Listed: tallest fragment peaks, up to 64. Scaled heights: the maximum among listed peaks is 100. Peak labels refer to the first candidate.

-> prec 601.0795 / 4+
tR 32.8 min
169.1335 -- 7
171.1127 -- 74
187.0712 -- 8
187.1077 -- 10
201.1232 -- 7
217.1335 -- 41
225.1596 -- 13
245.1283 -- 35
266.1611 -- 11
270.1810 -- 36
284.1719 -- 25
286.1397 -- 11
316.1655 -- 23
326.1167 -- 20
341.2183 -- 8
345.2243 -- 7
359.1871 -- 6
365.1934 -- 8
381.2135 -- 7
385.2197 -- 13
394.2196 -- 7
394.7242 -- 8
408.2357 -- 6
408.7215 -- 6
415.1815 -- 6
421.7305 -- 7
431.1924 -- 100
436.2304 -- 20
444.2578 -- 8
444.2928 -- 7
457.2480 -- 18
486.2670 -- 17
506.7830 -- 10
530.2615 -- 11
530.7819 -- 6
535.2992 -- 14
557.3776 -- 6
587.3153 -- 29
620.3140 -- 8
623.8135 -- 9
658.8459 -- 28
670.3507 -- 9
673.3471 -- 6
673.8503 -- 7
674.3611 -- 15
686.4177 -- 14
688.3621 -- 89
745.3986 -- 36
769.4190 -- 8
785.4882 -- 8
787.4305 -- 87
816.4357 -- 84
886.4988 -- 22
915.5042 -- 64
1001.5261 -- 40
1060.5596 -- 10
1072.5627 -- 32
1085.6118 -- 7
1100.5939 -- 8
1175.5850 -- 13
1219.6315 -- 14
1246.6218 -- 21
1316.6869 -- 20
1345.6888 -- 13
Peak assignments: [(431.1924, "internal PFAD"), (688.3621, "y6"), (787.4305, "y7"), (171.1127, "b2"), (217.1335, "internal PF-CO"), (1001.5261, "y9"), (270.1810, "b3"), (245.1283, "internal PF"), (1072.5627, "y10"), (587.3153, "y5"), (658.8459, "y12²⁺"), (284.1719, "y2"), (316.1655, "internal PFA"), (886.4988, "y8"), (1316.6869, "y12"), (486.2670, "y4"), (1219.6315, "y11"), (385.2197, "y3"), (266.1611, "y2-H2O"), (286.1397, "internal ADV"), (530.2615, "internal PFADV"), (670.3507, "y6-H2O"), (769.4190, "y7-H2O"), (365.1934, "internal AGVH"), (187.0712, "internal AD"), (341.2183, "b4"), (394.2196, "y7²⁺"), (381.2135, "internal PSPV"), (1085.6118, "b12"), (201.1232, "internal VT")]
Peptide: GLVAAGVHPSPVPFADVVTTTTHK
P(correct): 99%
Elemental formula: C109H173N29O32; Calculated monoisotopic mass: 2400.2801 Da; Precursor error: +3.6 ppm; Intensity explained: 62%; Backbone bonds with an ion: 14 of 23; Protein match: Serine hydroxymethyltransferase (glyA, B5Y8G6); Position in protein: 205-228; Specificity: one end was not made by the enzyme; Order not fixed by the main ion series: G1-L2, A5-V12, H23-K24

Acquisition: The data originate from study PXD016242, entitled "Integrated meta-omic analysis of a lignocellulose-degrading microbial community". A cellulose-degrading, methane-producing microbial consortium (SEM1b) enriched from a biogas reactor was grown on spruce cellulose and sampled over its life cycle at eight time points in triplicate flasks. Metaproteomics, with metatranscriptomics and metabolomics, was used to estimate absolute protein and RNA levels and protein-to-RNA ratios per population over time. Protease: trypsin. Note that the data were acquired on Q Exactive with HCD fragmentation.